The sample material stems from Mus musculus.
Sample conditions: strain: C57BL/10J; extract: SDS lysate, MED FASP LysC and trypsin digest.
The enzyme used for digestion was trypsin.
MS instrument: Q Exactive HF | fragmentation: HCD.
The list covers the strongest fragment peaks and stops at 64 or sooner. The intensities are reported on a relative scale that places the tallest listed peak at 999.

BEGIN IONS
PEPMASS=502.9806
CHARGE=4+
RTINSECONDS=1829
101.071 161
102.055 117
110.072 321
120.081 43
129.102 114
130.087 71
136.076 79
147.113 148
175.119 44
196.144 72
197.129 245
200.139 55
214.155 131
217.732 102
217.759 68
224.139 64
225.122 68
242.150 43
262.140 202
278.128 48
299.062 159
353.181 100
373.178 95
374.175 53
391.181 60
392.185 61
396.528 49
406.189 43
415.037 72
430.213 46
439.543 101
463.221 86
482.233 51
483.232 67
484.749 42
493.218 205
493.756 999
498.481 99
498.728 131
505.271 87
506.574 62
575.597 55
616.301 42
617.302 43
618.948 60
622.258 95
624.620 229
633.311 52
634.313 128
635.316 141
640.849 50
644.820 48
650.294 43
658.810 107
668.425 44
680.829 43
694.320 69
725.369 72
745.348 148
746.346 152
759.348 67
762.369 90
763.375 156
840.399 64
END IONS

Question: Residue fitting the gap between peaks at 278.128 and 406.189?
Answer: The peaks are 128.061 apart, matching glutamine (Q) with residue mass 128.059.

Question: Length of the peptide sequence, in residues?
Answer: Peptide length = 16 residues.

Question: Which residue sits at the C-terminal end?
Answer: Arginine, written R.

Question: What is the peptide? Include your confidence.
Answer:
- HFSTRRSWEEAESQCR: 0.99

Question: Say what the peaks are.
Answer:
101.071,immonium Q
102.055,immonium E
110.072,immonium H
120.081,immonium F
175.119,y1
278.128,y2
396.528,b9 3+
406.189,y3
439.543,b10 3+
463.221,b11 3+
493.218,y4
498.481,p-H2O 4+
498.728,p-NH3 4+
575.597,y14 3+
622.258,y5
624.620,y15 3+
650.294,b10-NH3 2+
658.810,b10 2+